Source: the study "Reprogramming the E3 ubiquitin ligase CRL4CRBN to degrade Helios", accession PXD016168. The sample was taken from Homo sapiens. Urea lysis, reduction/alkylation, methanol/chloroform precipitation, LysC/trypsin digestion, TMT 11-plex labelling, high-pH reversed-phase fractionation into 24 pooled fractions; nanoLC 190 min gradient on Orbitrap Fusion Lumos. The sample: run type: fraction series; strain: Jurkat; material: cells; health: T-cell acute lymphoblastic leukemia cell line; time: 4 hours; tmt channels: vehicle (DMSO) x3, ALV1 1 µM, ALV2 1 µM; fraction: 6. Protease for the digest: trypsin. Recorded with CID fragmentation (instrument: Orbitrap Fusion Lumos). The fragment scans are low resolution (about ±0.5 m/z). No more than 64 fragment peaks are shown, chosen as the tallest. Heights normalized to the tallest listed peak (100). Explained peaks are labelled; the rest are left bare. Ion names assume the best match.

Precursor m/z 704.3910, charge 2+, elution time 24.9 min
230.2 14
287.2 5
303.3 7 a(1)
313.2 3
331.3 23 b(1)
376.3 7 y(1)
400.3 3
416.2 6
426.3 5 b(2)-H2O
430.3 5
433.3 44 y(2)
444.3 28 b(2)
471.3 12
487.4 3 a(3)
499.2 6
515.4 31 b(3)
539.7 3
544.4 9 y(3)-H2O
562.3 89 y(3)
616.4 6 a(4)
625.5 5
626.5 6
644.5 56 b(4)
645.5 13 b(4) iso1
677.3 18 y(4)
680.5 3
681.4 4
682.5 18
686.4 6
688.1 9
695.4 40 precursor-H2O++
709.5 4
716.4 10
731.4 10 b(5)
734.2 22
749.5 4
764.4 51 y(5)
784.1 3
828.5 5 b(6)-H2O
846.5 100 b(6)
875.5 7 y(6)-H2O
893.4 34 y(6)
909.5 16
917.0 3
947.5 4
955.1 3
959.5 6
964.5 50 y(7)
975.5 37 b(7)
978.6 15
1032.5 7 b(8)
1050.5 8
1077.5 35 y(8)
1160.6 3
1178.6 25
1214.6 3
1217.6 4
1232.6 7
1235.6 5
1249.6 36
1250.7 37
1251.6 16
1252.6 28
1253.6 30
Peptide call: [TMT6plex]-TLAESDEGK[TMT6plex]
Assignment confidence: 99%
Alternative assignments: -
Elemental formula: C54[13C]8H104N12[15N]2O22
Precursor error: +1.1 ppm
Intensity explained: 64%
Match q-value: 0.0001
Observed mass: 1406.767 Da
Order not shown by the fragments: none